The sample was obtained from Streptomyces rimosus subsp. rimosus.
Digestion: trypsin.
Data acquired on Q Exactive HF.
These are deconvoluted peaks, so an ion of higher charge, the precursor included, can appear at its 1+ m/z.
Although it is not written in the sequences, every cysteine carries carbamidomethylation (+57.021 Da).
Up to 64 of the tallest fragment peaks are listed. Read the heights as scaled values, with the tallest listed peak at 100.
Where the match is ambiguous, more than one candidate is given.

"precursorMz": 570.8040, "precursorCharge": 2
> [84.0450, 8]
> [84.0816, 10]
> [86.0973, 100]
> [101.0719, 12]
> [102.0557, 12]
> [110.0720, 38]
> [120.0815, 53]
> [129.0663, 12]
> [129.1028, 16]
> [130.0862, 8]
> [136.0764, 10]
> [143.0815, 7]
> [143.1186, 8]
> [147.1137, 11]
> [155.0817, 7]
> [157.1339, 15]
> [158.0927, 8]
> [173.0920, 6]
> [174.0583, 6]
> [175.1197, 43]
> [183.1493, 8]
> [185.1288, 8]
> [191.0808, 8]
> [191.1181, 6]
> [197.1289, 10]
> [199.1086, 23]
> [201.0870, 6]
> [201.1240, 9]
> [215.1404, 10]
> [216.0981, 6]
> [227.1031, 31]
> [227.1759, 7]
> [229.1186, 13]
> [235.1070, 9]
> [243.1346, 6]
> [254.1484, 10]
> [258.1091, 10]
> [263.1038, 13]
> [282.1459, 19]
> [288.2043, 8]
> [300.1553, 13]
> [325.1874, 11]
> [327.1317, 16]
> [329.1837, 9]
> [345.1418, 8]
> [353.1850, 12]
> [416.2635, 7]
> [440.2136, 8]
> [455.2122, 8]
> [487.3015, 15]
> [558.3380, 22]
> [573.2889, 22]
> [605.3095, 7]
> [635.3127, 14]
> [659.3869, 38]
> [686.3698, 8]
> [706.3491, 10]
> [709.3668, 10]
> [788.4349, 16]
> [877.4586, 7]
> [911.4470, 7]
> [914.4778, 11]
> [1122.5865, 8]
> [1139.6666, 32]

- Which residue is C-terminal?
  R, arginine.

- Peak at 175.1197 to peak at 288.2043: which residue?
  Peak-to-peak difference 113.0846; matches leucine or isoleucine (L/I), residue mass 113.0841.

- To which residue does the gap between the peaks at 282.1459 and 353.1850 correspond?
  Delta = 71.0391; match: alanine (A) (residue mass 71.0371).

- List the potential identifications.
  (pyro)-QIGAETAAQLR 99%

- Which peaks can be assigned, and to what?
  a1	84.05
immonium L/I	86.10
immonium Q	101.07
immonium E	102.06
y1-NH3	158.09
y1	175.12
a2	197.13
a3	254.15
int GAE	258.11
b3	282.15
y2	288.20
a4	325.19
b4	353.19
y3	416.26
y4	487.30
y5	558.34
y6	659.39
y7	788.43